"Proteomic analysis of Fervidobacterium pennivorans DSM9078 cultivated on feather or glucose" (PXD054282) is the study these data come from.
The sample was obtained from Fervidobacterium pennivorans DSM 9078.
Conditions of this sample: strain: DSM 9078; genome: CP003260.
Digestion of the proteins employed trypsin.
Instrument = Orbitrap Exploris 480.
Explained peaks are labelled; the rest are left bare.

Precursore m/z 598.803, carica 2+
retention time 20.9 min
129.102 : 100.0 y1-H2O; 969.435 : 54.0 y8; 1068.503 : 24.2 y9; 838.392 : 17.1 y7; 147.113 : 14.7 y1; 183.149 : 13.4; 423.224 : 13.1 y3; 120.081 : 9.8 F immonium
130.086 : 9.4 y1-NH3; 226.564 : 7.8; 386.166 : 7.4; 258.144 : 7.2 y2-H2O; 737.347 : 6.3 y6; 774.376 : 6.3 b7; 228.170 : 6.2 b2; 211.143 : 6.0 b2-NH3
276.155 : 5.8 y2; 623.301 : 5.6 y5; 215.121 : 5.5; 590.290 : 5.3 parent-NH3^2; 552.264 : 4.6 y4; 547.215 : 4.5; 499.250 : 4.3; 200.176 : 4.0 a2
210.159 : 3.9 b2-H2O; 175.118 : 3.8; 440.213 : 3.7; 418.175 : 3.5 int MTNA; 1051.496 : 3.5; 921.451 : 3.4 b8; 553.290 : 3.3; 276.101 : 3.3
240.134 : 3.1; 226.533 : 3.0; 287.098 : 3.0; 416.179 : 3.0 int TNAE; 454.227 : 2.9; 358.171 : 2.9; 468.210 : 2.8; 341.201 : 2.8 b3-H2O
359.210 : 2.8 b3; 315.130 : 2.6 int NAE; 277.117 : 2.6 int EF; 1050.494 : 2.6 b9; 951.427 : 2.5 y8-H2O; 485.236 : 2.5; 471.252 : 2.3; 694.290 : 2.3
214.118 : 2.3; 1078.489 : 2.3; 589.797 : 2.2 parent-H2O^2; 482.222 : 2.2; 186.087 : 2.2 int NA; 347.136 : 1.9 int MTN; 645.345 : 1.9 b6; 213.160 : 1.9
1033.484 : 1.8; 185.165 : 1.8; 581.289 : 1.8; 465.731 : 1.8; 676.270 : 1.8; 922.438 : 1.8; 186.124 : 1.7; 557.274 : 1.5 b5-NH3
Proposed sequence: KVMTNAEFEK (almost certain)
Mods: none
Molecular formula: C52H85N13O17S
Theoretical neutral mass: 1195.5907 Da
Explained intensity: 76%
Bond coverage: 9 of 9
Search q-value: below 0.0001
Protein match: 3-oxoacyl-(Acyl-carrier-protein) synthase III (Ferpe_0636, H9UB72)
Neutral mass: 1195.591 Da